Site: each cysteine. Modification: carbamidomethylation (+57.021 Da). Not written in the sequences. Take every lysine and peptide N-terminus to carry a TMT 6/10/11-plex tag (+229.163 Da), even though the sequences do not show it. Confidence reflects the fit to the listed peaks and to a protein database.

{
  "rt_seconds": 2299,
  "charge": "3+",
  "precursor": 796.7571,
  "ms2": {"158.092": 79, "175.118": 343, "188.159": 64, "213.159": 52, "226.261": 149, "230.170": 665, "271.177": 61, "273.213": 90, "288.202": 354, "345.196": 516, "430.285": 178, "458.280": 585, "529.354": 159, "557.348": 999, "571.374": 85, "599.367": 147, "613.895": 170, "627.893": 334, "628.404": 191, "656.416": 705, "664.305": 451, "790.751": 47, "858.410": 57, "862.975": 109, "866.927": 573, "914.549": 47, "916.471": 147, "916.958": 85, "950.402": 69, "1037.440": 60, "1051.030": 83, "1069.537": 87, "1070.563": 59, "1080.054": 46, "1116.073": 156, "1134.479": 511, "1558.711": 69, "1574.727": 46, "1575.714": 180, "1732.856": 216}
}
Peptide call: DLVVPGSKPSGNDSCELR
Posterior probability: 99%
Modifications: only the fixed ones
Calculated mass: 2387.2521 Da
Bonds covered: 9 of 17
From protein: Dual specificity protein kinase TTK (TTK, P33981)
Organism: Homo sapiens
What each peak is: y1-NH3 (158.092); y1 (175.118); int LV (213.159); intact tag (230.170); y2-NH3 (271.177); y2 (288.202); b1 (345.196); a2 (430.285); b2 (458.280); a3 (529.354); b3 (557.348); int PGSK (599.367); b8(2+) (627.893); b4 (656.416); y5 (664.305); precursor-H2O(3+) (790.751); y14-NH3(2+) (858.410); b13(2+) (862.975); y14(2+) (866.927); y8 (950.402); b16(2+) (1051.030); y10 (1134.479); y14 (1732.856)

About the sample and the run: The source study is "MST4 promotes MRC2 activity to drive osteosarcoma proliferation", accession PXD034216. The origin of the sample is Homo sapiens. Protease used: trypsin. Fragmentation was carried out by HCD, with Orbitrap Fusion as the instrument.